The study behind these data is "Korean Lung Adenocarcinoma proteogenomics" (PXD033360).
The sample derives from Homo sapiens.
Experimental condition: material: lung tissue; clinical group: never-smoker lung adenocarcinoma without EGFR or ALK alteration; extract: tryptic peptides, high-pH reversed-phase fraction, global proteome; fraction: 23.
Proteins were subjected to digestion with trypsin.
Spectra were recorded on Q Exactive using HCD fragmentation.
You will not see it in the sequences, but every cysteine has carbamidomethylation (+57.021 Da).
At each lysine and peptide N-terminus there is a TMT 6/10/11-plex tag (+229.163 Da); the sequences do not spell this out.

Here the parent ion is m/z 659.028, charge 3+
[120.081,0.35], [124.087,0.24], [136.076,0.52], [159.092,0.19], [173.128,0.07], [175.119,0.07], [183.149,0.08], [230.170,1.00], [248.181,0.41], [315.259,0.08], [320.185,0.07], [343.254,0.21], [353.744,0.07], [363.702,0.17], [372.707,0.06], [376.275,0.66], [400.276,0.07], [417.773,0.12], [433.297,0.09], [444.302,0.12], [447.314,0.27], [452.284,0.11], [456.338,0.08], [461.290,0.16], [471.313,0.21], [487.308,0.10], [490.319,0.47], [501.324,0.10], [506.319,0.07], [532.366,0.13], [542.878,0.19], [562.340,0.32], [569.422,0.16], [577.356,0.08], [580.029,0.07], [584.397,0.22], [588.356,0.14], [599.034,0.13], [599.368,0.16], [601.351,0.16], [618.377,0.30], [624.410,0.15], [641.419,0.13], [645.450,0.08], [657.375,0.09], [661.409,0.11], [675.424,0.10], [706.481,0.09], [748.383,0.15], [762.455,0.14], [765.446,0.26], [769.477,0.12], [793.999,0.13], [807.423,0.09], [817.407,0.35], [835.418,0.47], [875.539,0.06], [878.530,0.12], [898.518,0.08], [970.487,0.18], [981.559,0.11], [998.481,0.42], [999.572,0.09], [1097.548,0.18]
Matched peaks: 376.275 -> y1+ +K | 490.319 -> y2+ +N | 618.377 -> y3+ +Q | 765.446 -> y4+ +F | 878.530 -> y5+ +L | 343.254 -> b1+ +L | 444.302 -> b2+ +T | 501.324 -> b3+ +G | 588.356 -> b4+ +S | 748.383 -> b5+ +C | 835.418 -> b6+ +S | 998.481 -> b7+ +Y | 1097.548 -> b8+ +V | 601.351 -> y3-NH3+ | 817.407 -> b6-H2O+ | 315.259 -> a1+ | 807.423 -> a6+ | 970.487 -> a7+ | 120.081 -> imm(F) | 136.076 -> imm(Y) | 230.170 -> whole tag
Match: LTGSCSYVLFQNK
Confidence: 99%
Alternatives: -
Chemical formula: C83[13C]8H145N19[15N]2O25S | Matched intensity: 53% | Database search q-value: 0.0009 | Source protein: von Willebrand factor (VWF, P04275) | Residues: 1968-1980 | Measured neutral mass: 1974.062 Da